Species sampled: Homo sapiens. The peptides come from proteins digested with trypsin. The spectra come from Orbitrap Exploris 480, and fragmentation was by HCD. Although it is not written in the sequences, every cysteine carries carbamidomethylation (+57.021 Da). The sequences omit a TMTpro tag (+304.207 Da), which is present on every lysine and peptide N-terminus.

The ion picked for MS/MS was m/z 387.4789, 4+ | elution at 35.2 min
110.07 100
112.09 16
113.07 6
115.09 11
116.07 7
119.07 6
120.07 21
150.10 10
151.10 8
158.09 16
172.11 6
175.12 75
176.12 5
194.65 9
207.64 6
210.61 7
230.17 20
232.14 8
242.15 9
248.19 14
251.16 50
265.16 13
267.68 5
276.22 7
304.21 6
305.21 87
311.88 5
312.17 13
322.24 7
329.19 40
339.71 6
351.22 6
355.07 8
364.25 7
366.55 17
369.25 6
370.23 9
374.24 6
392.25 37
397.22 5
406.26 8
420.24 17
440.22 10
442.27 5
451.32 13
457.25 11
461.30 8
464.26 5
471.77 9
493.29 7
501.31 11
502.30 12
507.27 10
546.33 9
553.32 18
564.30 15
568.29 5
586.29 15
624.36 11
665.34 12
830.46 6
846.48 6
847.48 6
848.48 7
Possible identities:
  SHKEQPGR (firm)
Modified residues: only the fixed ones
Calculated monoisotopic mass: 1545.8873 Da
Error: -0.5 ppm
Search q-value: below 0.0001
Protein: Constitutive coactivator of peroxisome proliferator-activated receptor gamma (FAM120B, Q96EK7)
Protein positions: 121-128
Species: Homo sapiens
Precursor neutral mass: 1545.886 Da
Order taken from the database: none
What each peak is:
| m/z | ion |
|---|---|
| 175.12 | y1+ |
| 232.14 | y2+ |
| 329.19 | y3+ |
| 457.25 | y4+ |
| 586.29 | y5+ |
| 392.25 | b1+ |
| 265.16 | b2++ |
| 158.09 | y1-NH3+ |
| 312.17 | y3-NH3+ |
| 440.22 | y4-NH3+ |
| 568.29 | y5-H2O+ |
| 364.25 | a1+ |
| 501.31 | a2+ |
| 110.07 | immonium H |
| 112.09 | immonium R-NH3 |
| 305.21 | cleaved tag |